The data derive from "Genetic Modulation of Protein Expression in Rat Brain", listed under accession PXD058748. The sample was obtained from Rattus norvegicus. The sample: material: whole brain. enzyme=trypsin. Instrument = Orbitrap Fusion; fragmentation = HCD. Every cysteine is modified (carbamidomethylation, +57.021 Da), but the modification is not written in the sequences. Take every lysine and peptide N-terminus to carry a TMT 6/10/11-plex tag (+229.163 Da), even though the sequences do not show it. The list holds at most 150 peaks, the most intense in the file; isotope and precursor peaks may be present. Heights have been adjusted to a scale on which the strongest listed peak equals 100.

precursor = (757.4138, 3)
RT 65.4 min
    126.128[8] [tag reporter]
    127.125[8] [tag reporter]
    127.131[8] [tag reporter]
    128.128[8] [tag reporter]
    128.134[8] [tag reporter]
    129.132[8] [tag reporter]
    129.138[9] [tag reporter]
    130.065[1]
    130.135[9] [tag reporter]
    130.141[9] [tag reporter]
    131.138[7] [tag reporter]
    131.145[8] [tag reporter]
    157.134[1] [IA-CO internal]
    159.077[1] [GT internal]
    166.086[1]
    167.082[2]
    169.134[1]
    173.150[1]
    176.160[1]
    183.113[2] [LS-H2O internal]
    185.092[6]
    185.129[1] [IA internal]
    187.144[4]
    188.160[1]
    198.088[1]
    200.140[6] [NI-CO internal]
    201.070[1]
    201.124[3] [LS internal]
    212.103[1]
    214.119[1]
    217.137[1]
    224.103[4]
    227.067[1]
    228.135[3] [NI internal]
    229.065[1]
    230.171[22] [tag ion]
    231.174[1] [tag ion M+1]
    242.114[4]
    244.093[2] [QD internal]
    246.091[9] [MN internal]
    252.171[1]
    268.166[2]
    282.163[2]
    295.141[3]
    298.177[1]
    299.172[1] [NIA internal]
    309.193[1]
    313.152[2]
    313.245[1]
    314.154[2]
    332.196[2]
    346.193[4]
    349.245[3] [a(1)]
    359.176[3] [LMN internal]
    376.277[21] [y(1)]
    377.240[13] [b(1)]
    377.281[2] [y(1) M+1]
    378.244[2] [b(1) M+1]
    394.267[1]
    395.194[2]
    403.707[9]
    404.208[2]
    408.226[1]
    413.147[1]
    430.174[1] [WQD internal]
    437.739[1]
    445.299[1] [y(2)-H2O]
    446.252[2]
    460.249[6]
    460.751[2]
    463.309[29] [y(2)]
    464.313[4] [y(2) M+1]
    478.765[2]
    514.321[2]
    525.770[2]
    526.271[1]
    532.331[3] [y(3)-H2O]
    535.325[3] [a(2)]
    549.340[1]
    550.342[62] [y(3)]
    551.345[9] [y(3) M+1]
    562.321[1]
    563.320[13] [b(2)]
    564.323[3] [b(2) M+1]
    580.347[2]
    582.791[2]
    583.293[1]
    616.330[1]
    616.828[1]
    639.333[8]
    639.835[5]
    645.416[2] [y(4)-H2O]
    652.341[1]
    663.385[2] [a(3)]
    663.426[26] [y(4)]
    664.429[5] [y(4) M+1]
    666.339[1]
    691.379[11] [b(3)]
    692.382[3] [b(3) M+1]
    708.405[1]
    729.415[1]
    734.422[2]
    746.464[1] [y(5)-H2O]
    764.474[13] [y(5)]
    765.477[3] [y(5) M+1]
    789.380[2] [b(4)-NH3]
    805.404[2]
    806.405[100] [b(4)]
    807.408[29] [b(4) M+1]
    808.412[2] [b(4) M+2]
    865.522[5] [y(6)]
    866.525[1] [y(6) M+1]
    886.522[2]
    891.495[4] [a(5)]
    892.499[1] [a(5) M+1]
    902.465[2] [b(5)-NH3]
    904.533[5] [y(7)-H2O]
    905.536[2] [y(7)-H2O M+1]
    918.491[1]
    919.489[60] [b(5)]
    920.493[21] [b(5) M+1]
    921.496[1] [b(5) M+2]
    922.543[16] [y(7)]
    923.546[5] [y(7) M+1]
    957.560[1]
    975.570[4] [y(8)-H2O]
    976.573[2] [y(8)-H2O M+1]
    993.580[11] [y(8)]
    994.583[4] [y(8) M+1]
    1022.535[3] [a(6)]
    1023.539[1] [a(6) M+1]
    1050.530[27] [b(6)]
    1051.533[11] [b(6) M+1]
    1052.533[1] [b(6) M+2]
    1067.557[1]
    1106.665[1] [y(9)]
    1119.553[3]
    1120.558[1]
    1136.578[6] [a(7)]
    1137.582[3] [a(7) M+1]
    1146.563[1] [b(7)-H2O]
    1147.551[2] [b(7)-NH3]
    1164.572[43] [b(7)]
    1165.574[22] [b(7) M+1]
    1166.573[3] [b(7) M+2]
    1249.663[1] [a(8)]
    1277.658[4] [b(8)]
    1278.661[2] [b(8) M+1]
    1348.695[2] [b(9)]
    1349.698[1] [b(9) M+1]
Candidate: FWQDLMNIAGTTLSSK
Estimated confidence: very strong
Close rivals: none in contention
Modified residues: only the fixed ones; Formula: C97[13C]8H166N22[15N]2O29S; Mass error: +0.6 ppm; Bonds covered: 15 of 15; Neutral mass: 2269.220 Da; Order not fixed by the main ion series: none